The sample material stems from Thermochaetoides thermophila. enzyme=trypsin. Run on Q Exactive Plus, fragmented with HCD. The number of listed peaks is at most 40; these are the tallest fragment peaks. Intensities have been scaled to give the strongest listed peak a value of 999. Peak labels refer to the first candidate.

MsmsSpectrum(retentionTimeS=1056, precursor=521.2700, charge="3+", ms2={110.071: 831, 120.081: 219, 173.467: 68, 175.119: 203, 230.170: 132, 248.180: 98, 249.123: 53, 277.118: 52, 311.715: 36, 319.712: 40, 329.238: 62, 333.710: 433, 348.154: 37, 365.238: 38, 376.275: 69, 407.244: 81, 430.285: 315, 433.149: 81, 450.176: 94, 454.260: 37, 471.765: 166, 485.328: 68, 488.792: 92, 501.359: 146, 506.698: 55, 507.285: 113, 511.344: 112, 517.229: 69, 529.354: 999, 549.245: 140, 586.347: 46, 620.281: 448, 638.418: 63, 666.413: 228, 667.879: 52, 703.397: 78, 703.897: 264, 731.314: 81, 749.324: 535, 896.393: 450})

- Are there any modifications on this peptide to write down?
  Yes. What should be reported: a TMT 6/10/11-plex tag on the N-terminus and carbamidomethylation on C9.

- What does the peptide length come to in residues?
  11 residues long.

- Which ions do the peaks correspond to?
  175.119 -> y1; 450.176 -> y3; 549.245 -> y4; 620.281 -> y5; 749.324 -> y6; 896.393 -> y7; 517.229 -> y8^2; 329.238 -> b1; 430.285 -> b2; 529.354 -> b3; 666.413 -> b4; 333.710 -> b4^2; 407.244 -> b5^2; 471.765 -> b6^2; 507.285 -> b7^2; 433.149 -> y3-NH3; 731.314 -> y6-H2O; 511.344 -> b3-H2O; 501.359 -> a3; 638.418 -> a4; 249.123 -> FE-CO internal; 277.118 -> FE internal; 348.154 -> FEA internal; 110.071 -> imm(H); 120.081 -> imm(F); 230.170 -> tag ion

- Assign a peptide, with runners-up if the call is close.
  [TMT6plex]-VTVHFEAVC[Carbamidomethyl]DR 99%